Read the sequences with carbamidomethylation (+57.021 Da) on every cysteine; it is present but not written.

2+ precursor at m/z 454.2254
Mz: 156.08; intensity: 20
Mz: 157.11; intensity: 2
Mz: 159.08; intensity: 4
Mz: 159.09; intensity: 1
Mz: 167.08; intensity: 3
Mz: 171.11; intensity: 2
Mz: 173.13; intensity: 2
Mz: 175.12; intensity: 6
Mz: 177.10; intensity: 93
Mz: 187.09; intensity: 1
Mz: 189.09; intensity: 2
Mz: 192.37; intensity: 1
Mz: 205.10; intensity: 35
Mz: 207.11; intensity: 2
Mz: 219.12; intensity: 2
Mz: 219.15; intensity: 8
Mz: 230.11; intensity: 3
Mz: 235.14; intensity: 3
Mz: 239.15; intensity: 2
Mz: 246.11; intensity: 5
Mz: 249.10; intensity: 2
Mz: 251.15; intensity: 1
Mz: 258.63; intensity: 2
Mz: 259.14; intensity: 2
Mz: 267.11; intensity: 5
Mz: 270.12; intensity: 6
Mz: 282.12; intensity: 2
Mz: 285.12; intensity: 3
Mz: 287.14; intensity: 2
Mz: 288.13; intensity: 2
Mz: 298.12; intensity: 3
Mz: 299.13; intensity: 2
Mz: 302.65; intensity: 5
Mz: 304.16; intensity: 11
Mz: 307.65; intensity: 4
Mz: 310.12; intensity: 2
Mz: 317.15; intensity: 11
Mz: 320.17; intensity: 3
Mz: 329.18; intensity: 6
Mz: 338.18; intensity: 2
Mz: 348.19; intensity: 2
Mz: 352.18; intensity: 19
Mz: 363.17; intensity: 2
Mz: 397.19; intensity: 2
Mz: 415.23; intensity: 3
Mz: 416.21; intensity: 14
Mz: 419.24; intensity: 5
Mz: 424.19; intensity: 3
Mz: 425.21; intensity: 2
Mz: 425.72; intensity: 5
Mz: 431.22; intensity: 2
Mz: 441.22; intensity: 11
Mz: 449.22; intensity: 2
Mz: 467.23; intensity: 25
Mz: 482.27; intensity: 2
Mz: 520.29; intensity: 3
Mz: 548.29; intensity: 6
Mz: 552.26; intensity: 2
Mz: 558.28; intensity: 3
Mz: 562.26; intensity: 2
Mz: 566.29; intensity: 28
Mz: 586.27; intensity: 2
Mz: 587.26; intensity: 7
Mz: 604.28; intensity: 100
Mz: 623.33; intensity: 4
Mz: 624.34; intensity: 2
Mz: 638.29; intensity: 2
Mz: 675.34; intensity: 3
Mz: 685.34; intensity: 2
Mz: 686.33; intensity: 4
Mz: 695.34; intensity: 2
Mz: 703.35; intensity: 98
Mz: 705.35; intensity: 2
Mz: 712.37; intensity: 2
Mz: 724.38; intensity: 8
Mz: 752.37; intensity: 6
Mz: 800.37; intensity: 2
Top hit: GFVYREH (prob. 99%)
Chemical formula: C42H58N12O11; Theoretical neutral mass: 906.4348 Da; Precursor mass error: +1.6 ppm; Intensity explained: 73%; Neutral mass: 906.436 Da
Matched peaks:
604.28 y4
703.35 y5
177.10 a2
205.10 b2
467.23 b4
156.08 y1
352.18 y5++
441.22 y3
304.16 b3
724.38 a6
587.26 y4-NH3
548.29 int VYRE
752.37 b6
425.72 y6++
419.24 int VYR
302.65 y4++
267.11 y2-H2O
686.33 y5-NH3
623.33 b5
285.12 y2
424.19 y3-NH3
320.17 int YR
685.34 y5-H2O
586.27 y4-H2O
449.22 b4-H2O
187.09 b2-H2O

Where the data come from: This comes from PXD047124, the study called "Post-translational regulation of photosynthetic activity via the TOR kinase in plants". The biological source of the sample is Nicotiana benthamiana. Sample conditions: material: leaf; treatment: AZD-8055 (TOR inhibitor); dose: 10 µM. Proteins were digested with trypsin. How were the spectra acquired? On Q Exactive, using HCD.